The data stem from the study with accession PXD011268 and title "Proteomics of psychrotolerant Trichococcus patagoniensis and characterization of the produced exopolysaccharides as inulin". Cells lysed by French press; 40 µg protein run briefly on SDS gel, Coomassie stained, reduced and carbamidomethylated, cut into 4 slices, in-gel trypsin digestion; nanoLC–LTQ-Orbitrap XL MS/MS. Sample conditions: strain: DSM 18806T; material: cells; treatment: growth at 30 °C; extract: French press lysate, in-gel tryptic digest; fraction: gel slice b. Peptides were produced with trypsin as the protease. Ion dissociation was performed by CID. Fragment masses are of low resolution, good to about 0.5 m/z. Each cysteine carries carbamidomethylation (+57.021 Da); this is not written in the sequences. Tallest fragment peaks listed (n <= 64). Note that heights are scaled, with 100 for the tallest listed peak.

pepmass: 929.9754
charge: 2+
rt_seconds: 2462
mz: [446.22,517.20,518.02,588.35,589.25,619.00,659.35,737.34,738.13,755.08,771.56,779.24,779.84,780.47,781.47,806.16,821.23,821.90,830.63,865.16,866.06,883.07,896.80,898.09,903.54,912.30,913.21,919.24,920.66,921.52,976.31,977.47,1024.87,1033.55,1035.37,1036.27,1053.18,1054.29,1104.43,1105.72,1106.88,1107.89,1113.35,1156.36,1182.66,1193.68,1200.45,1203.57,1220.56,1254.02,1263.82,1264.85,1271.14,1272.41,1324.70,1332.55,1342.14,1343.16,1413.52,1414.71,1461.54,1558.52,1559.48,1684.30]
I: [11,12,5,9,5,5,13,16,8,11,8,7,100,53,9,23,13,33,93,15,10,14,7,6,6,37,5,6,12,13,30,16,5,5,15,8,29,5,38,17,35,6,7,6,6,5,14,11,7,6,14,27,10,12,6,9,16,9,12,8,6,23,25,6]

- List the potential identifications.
  AQTPEEVQGLFAAAEAAR
Certainty: almost certain, 99%

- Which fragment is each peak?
  446.22 -> y4, 517.20 -> y5, 518.02 -> y5+i, 588.35 -> y6, 659.35 -> y7, 755.08 -> b7, 779.84 -> y15(2+), 806.16 -> y8, 821.23 -> y16-H2O(2+), 830.63 -> y16(2+), 865.16 -> b8-H2O, 883.07 -> b8, 919.24 -> y9, 920.66 -> parent-H2O(2+), 976.31 -> y10, 977.47 -> y10+i, 1035.37 -> b10-H2O, 1053.18 -> b10, 1054.29 -> b10+i, 1104.43 -> y11, 1200.45 -> b11, 1203.57 -> y12, 1332.55 -> y13, 1413.52 -> b14, 1414.71 -> b14+i, 1461.54 -> y14, 1558.52 -> y15, 1559.48 -> y15+i

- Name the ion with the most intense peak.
  At m/z 779.84 the ion is y15(2+), which denotes the last 15 residues (PEEVQGLFAAAEAAR), charge 2+.

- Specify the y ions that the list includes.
  y4, y5, y6, y7, y8, y9, y10, y11, y12, y13, y14, y15 and y16.

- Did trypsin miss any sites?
  None.

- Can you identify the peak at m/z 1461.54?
  m/z 1461.54 represents y14, namely the last 14 residues (EEVQGLFAAAEAAR), charge 1+.